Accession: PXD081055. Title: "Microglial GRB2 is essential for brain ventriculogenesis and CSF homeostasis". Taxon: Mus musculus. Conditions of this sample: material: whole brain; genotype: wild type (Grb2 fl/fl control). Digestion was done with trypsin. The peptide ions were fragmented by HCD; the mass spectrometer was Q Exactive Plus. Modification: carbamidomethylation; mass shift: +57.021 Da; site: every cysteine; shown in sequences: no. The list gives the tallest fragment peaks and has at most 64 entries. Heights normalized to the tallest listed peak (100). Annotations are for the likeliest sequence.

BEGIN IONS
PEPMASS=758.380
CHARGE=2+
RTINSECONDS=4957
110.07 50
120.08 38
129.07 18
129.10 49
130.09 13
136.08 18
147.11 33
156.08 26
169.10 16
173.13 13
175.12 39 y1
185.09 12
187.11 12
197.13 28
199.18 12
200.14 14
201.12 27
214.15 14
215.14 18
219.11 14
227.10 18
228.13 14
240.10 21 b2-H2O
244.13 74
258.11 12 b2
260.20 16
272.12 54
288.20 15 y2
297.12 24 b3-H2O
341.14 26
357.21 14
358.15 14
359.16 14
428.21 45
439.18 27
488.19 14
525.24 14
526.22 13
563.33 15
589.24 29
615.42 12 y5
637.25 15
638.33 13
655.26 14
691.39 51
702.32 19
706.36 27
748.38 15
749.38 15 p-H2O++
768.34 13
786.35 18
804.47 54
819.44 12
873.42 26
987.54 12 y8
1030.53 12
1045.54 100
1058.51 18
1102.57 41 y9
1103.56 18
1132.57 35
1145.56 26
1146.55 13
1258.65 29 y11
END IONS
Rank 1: EQGVDENETLLLR
Confidence in the match: likely
Lower-ranked matches: none in contention
Observed mass: 1514.745 Da